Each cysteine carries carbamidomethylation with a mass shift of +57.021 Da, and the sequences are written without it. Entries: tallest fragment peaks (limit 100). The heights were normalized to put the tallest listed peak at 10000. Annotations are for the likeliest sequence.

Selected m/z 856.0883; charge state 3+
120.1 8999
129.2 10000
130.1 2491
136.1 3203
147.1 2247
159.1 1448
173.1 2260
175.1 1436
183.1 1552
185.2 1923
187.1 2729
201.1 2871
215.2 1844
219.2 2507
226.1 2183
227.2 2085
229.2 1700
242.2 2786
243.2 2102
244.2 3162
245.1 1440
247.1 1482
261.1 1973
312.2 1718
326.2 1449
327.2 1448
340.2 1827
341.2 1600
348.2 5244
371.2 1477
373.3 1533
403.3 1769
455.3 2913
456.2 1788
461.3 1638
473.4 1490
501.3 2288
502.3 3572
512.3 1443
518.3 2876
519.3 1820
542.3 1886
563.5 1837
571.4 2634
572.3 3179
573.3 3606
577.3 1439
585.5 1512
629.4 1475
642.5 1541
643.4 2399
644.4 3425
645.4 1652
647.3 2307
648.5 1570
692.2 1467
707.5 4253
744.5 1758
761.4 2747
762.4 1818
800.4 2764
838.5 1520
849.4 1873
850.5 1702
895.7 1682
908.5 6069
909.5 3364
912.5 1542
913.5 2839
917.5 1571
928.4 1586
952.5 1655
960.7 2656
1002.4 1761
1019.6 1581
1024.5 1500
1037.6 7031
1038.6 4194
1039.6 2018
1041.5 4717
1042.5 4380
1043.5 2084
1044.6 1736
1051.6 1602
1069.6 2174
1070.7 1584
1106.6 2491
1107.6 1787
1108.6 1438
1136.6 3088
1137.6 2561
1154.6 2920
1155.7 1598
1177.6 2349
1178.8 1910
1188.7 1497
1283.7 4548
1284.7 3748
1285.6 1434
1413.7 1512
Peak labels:
147.1 y1
261.1 y2
348.2 y3
461.3 y4
518.3 y5
647.3 y6
761.4 y7
908.5 y8
1037.6 y9
1136.6 y10
242.2 b2
912.5 b8
1041.5 b9
1154.6 b10
960.7 b16^2
129.2 y1-H2O
244.2 y2-NH3
501.3 y5-NH3
629.4 y6-H2O
1024.5 b9-NH3
642.5 y11^2 or b11^2
1283.7 y11 or b11
120.1 immonium F
909.5 y8 M+1
1038.6 y9 M+1
1155.7 b10 M+1
Peptide: IKPEIDSEELEFVEFNEGISNK
Probability: 99%
Share of listed intensity explained: 38%
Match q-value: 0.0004
From protein: ethanolamine kinase (A0A913WW92)
Protein's organism: Exaiptasia diaphana

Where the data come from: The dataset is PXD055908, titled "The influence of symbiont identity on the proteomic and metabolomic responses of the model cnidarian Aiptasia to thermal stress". Taxon: Exaiptasia diaphana. Recorded for this sample: material: host tissue fraction (symbionts removed). Digestion protease: trypsin. The mass spectrometer used was Orbitrap Fusion Lumos, with HCD as the fragmentation method. Fragment masses are of low resolution, good to about 0.5 m/z.